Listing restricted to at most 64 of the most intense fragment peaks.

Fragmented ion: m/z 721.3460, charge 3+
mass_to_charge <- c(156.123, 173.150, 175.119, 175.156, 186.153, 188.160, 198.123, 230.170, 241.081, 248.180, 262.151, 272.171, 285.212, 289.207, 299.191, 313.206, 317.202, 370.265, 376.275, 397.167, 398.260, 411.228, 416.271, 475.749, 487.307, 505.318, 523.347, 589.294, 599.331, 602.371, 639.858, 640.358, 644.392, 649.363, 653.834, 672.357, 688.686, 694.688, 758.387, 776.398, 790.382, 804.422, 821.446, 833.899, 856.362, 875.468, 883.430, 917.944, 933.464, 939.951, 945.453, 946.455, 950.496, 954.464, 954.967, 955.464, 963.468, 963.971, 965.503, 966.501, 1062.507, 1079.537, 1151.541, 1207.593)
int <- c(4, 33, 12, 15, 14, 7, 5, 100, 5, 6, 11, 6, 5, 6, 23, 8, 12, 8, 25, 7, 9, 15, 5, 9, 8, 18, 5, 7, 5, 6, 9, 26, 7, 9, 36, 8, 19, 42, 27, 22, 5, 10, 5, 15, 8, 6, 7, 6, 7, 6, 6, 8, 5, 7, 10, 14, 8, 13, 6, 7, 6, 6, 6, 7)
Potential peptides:
1. [TMT6plex]-S[Phospho]VSGTDVQEEC[Carbamidomethyl]REK[TMT6plex] (0.65)
2. [TMT6plex]-SVS[Phospho]GTDVQEEC[Carbamidomethyl]REK[TMT6plex] (0.30)
Too few site-determining ions to place the modification firmly.
Organism: Homo sapiens; Precursor neutral mass: 2161.016 Da
Ion assignments for the leading candidate:
- 376.275: y1
- 505.318: y2
- 821.446: y4
- 411.228: y4++
- 950.496: y5
- 475.749: y5++
- 1079.537: y6
- 1207.593: y7
- 653.834: y8++
- 790.382: y11++
- 833.899: y12++
- 883.430: y13++
- 589.294: y13+++
- 397.167: b1
- 856.362: b6
- 487.307: y2-H2O
- 644.392: y3-NH3
- 804.422: y4-NH3
- 933.464: y5-NH3
- 1062.507: y6-NH3
- 398.260: b2-H3PO4
- 758.387: b6-H3PO4
- 688.686: p-H3PO4+++
- 230.170: intact tag

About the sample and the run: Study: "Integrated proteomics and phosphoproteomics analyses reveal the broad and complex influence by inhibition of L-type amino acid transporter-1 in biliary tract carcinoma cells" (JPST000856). Organism(s): Homo sapiens. Sample conditions: strain: HuCCT1; material: biliary tract cancer cells; extract: IMAC phosphopeptide enrichment. The peptides come from proteins digested with trypsin. Data were collected on Q Exactive.